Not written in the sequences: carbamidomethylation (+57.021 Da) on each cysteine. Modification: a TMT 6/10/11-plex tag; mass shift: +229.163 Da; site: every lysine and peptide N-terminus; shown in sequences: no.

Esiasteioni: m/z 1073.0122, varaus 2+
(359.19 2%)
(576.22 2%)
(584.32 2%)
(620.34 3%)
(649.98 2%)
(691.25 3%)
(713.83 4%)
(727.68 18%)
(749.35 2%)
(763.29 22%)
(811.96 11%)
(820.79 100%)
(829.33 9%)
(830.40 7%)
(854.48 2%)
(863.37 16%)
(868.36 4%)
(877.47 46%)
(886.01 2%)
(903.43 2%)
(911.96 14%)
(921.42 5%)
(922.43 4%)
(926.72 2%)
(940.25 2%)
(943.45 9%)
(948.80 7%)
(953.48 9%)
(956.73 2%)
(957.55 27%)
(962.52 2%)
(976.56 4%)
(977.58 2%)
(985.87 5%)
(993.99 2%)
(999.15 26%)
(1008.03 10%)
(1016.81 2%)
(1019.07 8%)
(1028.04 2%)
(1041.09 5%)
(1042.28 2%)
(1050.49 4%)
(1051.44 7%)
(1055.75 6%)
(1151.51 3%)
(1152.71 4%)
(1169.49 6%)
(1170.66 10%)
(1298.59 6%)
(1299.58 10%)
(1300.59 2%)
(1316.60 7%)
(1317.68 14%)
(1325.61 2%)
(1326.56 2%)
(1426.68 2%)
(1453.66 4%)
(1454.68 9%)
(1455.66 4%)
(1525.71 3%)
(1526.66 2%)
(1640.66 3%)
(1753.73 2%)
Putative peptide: EFNAETFTFHADICTL
Est. probability: 0.99
Modifications: only the fixed ones; Molecular formula: C94[13C]4H142N21[15N]O30S; Theoretical neutral mass: 2144.0087 Da; Precursor error: +0.5 ppm; Explained intensity: 46%; Cleavages seen: 8 of 15; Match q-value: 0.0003; From protein: Albumin (ALB, P02768); Species: Homo sapiens; Specificity: one end was not made by the enzyme; Order taken from the database: F2-N3, F7-T8, A11-L16
Matched peaks: {"y14^2 or b12^2": 820.79, "y13^2": 763.29, "y12^2 or b10^2": 727.68, "b9-NH3": 1299.58, "y7": 829.33, "y12": 1454.68, "b7-NH3": 1051.44, "b9": 1316.60, "b9-H2O": 1298.59, "b8": 1169.49, "b6": 921.42, "y12+i": 1455.66, "b10": 1453.66, "y8": 976.56, "b7-H2O": 1050.49, "b4": 691.25, "b8-H2O": 1151.51, "b3": 620.34, "y13": 1525.71, "b9-NH3+i": 1300.59, "y13+i": 1526.66, "b1": 359.19, "y8+i": 977.58, "y11": 1325.61, "b6-H2O": 903.43}

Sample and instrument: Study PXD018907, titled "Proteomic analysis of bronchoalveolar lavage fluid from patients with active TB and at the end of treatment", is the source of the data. The specimen is from Homo sapiens. The sample: material: bronchoalveolar lavage fluid supernatant; mixed groups: active TB pretreatment and end of treatment in one TMT set; extract: albumin and IgG depleted, C18 StageTip fractionated peptides; fraction: fraction 5. Proteins were subjected to digestion with trypsin. Spectra were recorded on Orbitrap Fusion Lumos using CID fragmentation. Fragments were measured at unit resolution, so match them within 0.5 m/z.